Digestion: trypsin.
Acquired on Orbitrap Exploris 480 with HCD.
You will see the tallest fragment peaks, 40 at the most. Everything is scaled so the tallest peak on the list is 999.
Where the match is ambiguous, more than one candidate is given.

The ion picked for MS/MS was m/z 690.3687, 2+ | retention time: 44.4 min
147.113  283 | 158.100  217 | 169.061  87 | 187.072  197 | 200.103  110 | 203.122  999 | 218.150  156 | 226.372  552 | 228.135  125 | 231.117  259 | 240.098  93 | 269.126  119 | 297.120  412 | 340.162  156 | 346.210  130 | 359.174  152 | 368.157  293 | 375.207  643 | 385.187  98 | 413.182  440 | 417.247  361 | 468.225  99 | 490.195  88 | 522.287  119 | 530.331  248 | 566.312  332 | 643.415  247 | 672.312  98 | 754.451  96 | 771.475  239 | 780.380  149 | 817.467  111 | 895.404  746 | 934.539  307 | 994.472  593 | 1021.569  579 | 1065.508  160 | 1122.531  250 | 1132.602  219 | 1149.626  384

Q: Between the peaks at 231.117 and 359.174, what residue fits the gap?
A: Observed 128.057, residue mass 128.059, matched to glutamine (Q).

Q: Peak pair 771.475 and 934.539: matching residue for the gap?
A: The gap comes to 163.064. The residue that fits is tyrosine (Y), residue mass 163.063.

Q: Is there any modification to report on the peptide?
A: Modifications to report: none.

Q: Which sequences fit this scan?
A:
- MVQSYQLLAQAK, probability 0.99

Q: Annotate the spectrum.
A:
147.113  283 y1+ | 158.100  217 unassigned | 169.061  87 unassigned | 187.072  197 unassigned | 200.103  110 int AQ | 203.122  999 a2+ | 218.150  156 y2+ | 226.372  552 unassigned | 228.135  125 int VQ | 231.117  259 b2+ | 240.098  93 unassigned | 269.126  119 unassigned | 297.120  412 unassigned | 340.162  156 unassigned | 346.210  130 y3+ | 359.174  152 b3+ | 368.157  293 unassigned | 375.207  643 unassigned | 385.187  98 unassigned | 413.182  440 unassigned | 417.247  361 y4+ | 468.225  99 unassigned | 490.195  88 unassigned | 522.287  119 unassigned | 530.331  248 y5+ | 566.312  332 y10-H2O++ | 643.415  247 y6+ | 672.312  98 unassigned | 754.451  96 y7-NH3+ | 771.475  239 y7+ | 780.380  149 unassigned | 817.467  111 unassigned | 895.404  746 unassigned | 934.539  307 y8+ | 994.472  593 unassigned | 1021.569  579 y9+ | 1065.508  160 unassigned | 1122.531  250 unassigned | 1132.602  219 y10-NH3+ | 1149.626  384 y10+

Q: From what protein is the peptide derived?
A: Protein furry homolog-like (FRYL, O94915), residues 2992 to 3003.

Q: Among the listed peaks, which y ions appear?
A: y1, y2, y3, y4, y5, y6, y7, y8, y9 and y10.

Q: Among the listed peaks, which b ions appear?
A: b2 and b3.